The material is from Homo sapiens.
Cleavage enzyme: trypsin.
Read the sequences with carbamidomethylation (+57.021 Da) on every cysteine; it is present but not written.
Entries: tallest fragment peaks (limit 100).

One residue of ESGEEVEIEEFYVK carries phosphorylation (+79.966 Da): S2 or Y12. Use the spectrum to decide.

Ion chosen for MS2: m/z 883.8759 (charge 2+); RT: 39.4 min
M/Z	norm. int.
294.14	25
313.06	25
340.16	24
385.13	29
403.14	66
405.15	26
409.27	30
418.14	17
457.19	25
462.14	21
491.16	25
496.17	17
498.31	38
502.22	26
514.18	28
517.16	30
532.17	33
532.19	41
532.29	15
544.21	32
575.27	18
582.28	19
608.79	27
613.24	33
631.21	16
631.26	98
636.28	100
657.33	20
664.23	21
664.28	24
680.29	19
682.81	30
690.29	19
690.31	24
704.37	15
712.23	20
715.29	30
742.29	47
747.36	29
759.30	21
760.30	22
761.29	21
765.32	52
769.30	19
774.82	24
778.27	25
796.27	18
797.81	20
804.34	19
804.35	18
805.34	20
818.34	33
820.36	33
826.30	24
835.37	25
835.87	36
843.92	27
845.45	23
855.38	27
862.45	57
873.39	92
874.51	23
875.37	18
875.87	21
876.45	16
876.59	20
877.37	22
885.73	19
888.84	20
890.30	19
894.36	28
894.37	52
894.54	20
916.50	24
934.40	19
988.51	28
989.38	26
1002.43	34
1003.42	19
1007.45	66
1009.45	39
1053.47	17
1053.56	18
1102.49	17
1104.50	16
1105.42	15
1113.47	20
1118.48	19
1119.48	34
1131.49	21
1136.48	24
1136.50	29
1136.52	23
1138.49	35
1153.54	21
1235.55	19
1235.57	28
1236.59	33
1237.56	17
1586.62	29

The location is Y12: ESGEEVEIEEFY[+79.9663]VK. On the basis of b6 at 631.26, y4 at 636.28 and b8 at 873.39, the site that fits is Y12, not S2.

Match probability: 99%
Interpreted peaks: b4-H2O = 385.13 | b4 = 403.14 | b5-H2O = 514.18 | b5 = 532.19 | b6-H2O = 613.24 | b6 = 631.26 | y4 = 636.28 | y10++ = 682.81 | b7-H2O = 742.29 | b7 = 760.30 | y5 = 765.32 | b8-H2O = 855.38 | b8 = 873.39 | parent-NH3++ = 875.37 | parent-NH3++ isotope = 875.87 | y6 = 894.36 | b9 = 1002.43 | y7 = 1007.45 | b10-H2O = 1113.47 | y8-H2O = 1118.48 | y8-NH3 = 1119.48 | b10 = 1131.49 | y8 = 1136.50 | y9 = 1235.55